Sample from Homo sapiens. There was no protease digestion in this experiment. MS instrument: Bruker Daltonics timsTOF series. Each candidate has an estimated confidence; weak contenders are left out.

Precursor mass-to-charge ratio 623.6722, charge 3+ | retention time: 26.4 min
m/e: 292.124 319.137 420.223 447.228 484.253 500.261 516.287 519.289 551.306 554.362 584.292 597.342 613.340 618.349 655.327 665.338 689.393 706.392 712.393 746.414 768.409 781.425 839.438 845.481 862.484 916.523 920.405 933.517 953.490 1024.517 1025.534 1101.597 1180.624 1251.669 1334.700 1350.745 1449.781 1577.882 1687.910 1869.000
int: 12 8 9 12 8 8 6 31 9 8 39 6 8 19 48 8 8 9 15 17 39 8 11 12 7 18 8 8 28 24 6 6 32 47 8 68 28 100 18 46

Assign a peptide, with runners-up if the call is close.
YQKVVAGVANALAHKYH 99%

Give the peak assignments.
{"319.137": "y2", "447.228": "y3", "584.292": "y4", "655.327": "y5", "768.409": "y6", "839.438": "y7", "953.490": "y8", "1024.517": "y9", "1180.624": "y11", "1251.669": "y12", "1350.745": "y13", "1449.781": "y14", "1577.882": "y15", "292.124": "b2", "420.223": "b3", "519.289": "b4", "618.349": "b5", "689.393": "b6", "746.414": "b7", "845.481": "b8", "916.523": "b9", "1101.597": "b11", "551.306": "b11(2+)", "1869.000": "precursor", "500.261": "internal-AHKY", "1025.534": "y9+i"}

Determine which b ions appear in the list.
b2, b3, b4, b5, b6, b7, b8, b9 and b11.

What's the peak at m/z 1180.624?
m/z 1180.624 is y11: the last 11 residues (GVANALAHKYH), charge 1+.